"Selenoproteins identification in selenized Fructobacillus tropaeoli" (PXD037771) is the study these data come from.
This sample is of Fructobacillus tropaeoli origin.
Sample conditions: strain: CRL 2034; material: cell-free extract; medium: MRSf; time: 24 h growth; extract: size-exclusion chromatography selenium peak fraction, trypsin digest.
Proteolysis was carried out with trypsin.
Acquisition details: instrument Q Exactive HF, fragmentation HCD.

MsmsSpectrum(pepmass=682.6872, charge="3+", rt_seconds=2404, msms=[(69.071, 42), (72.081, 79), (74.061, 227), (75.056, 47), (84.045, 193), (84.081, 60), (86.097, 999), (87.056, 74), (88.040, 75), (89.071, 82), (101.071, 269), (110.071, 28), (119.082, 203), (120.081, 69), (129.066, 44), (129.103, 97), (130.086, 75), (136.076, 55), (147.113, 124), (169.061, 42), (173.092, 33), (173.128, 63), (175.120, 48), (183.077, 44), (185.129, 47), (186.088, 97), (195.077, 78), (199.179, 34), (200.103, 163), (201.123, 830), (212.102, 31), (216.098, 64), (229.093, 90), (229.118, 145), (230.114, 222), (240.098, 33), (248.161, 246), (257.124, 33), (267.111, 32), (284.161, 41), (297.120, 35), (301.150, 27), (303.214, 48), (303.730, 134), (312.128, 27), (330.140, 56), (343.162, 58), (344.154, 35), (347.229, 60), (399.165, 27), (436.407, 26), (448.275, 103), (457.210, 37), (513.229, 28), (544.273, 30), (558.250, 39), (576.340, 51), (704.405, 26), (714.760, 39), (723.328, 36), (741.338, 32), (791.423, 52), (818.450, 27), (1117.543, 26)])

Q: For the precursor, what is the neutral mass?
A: 2045.040 Da, the result of (m/z minus 1.00728) times 3.

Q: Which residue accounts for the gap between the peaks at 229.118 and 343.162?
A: The match is asparagine (N): gap 114.044, residue mass 114.043.

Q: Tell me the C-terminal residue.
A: It is lysine (K).

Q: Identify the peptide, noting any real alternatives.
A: DINNTSLIAQGQSQQTVTK
Estimated confidence: almost certain, 99%

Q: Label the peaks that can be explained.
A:
ion	m/z
y1	147.113
y1++	74.061
y2	248.161
y3	347.229
y4	448.275
y5	576.340
y6	704.405
y7	791.423
b2	229.118
b3	343.162
b4	457.210
b5	558.250
y1-H2O	129.103
y1-NH3	130.086
y10-NH3++	544.273
b7-NH3	741.338
a1	88.040
a2	201.123
IA internal	185.129
QG internal	186.088
AQ internal	200.103
QT-H2O internal	212.102
NT internal	216.098
NN internal	229.093
QT internal	230.114
QQ internal	257.124
NNT-H2O internal	312.128
NNT internal	330.140
QSQ internal	344.154
V immonium	72.081
Q-NH3 immonium	84.045
K-NH3 immonium	84.081
L/I immonium	86.097
N immonium	87.056
Q immonium	101.071